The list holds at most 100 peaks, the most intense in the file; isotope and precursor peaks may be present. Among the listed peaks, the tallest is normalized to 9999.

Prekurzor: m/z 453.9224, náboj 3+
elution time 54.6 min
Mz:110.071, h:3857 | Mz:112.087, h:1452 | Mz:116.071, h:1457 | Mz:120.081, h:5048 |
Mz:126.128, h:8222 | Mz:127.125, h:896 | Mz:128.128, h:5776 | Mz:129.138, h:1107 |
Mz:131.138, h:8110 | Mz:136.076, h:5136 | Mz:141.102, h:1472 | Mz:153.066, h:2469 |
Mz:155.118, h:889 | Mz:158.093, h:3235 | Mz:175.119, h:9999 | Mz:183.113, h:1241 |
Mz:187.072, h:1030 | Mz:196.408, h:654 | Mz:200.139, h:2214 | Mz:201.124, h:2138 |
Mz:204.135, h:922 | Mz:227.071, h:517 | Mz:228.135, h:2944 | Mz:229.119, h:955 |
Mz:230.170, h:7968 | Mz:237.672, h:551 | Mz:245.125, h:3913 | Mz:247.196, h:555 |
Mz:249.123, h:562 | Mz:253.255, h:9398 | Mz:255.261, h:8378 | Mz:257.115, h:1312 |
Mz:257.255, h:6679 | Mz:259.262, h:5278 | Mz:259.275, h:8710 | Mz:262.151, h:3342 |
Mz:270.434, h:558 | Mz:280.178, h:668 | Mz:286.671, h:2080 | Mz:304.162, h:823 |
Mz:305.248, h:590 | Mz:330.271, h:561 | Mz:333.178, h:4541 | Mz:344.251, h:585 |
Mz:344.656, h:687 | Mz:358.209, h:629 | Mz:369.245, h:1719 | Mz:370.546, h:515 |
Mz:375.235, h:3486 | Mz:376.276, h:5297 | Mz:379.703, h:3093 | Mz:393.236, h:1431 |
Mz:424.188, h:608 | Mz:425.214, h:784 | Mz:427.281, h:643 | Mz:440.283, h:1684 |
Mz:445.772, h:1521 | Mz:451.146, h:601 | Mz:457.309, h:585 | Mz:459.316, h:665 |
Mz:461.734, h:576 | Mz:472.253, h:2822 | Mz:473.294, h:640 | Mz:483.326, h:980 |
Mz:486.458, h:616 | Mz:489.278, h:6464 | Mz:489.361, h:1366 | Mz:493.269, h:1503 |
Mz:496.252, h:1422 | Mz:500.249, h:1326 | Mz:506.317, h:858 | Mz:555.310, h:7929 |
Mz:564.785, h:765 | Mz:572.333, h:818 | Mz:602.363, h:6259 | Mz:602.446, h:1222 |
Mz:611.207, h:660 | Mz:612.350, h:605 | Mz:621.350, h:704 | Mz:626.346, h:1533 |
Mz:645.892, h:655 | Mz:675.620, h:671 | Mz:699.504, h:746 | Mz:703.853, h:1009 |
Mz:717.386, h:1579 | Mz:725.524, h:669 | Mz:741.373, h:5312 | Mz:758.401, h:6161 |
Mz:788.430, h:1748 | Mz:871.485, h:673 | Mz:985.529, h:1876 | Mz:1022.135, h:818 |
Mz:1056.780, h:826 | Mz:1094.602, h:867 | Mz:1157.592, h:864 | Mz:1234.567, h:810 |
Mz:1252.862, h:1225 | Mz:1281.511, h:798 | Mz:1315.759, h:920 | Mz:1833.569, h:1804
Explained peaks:
112.087 → immonium R-NH3
126.128 → reporter
127.125 → reporter
128.128 → reporter
129.138 → reporter
131.138 → reporter
158.093 → y1-NH3
175.119 → y1
230.170 → whole tag
245.125 → y2-NH3
262.151 → y2
286.671 → b3^2
358.209 → y3-NH3
375.235 → y3
379.703 → b5^2
440.283 → b2-NH3
457.309 → b2
472.253 → y4-NH3
489.278 → y4
493.269 → b7^2
555.310 → b3-NH3
572.333 → b3
602.363 → y5
626.346 → b4-NH3
717.386 → y6
741.373 → b5-NH3
758.401 → b5
788.430 → y7
871.485 → b6
985.529 → b7
Shortlist:
1. (tmt)-RADADINLSR, 0.99
Bond coverage: 8 of 9
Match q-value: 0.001
From protein: Formin-binding protein 1 (MGAL_10B045185, A0A8B6GB63)
Position in protein: 169-178
Measured neutral mass: 1358.745 Da

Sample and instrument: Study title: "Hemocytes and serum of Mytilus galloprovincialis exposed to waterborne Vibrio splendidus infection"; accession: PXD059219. In terms of species, the sample is from Mytilus galloprovincialis. The sample: run type: fraction series; material: hemocytes; tmt mix: 5 control and 5 Vibrio splendidus infected pools; fraction: high pH fraction 3. Proteins were proteolysed with trypsin. Tandem mass spectra were obtained on LTQ Orbitrap Elite.